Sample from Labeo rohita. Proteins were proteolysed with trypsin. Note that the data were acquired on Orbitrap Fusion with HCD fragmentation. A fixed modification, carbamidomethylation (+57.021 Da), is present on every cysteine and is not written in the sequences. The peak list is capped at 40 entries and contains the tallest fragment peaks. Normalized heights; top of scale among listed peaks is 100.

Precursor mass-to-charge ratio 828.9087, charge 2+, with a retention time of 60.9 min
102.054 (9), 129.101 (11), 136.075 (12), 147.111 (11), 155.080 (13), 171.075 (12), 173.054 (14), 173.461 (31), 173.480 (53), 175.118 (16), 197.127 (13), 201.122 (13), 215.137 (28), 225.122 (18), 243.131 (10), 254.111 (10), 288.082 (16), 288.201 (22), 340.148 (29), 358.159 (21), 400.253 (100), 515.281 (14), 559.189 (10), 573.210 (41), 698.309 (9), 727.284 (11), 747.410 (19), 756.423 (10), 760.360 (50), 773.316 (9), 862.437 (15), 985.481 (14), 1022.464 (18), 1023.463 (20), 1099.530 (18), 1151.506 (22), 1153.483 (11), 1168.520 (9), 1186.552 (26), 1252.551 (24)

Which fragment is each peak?
147.111 = y1; 400.253 = y4; 515.281 = y5; 756.423 = y7; 985.481 = y9; 1099.530 = y10; 1186.552 = y11; 243.131 = b2; 358.159 = b3; 129.101 = y1-H2O; 225.122 = b2-H2O; 340.148 = b3-H2O; 102.054 = a1; 215.137 = a2

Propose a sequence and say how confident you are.
ELDLSNNDLQDPGVK (secure)

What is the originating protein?
NLR family CARD domain-containing protein 3 (H4Q32_030611, A0ABQ8N1K0), residues 693 to 707 (shared; other genes: 1).

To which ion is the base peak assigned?
m/z 400.253 is y4: the last 4 residues (PGVK), charge 1+.

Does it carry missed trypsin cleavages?
No missed sites.